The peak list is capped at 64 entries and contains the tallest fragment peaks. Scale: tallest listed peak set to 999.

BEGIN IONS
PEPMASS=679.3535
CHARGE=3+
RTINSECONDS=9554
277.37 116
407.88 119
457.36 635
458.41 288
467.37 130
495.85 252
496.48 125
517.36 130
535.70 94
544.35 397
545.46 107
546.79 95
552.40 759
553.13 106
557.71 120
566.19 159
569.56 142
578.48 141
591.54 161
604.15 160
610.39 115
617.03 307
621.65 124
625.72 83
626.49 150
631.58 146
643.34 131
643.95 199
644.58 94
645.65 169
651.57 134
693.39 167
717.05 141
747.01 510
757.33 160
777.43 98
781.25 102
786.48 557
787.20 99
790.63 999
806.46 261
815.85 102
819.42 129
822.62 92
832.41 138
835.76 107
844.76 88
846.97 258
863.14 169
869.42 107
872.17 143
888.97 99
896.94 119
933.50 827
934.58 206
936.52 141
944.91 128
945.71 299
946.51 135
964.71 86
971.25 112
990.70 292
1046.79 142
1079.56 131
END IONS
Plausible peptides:
1. YRLPYPEAIFEISYFK - probable
PTMs: none | Calculated mass: 2035.0455 Da | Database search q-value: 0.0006 | Organism: Bos taurus | Measured neutral mass: 2035.039 Da
Fragment assignments:
790.63: b13 2+
933.50: y7
552.40: b9 2+
457.36: y3
786.48: y6
747.01: b12 2+
544.35: y4
617.03: b10-H2O 2+
945.71: b15 2+
495.85: b8 2+
934.58: y7 isotope
863.14: b14-H2O 2+
693.39: b5
872.17: b14 2+
545.46: y4 isotope

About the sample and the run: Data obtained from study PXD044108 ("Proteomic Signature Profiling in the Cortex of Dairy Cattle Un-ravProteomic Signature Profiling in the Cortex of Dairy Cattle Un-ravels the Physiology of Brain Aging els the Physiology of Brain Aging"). The sample material stems from Bos taurus. Experimental condition: material: brain cortex; health: healthy; treatment: adult (7-12 years). Digestion: trypsin. The instrument was LTQ Orbitrap, and the fragmentation method was CID. Fragments were measured at unit resolution, so match them within 0.5 m/z.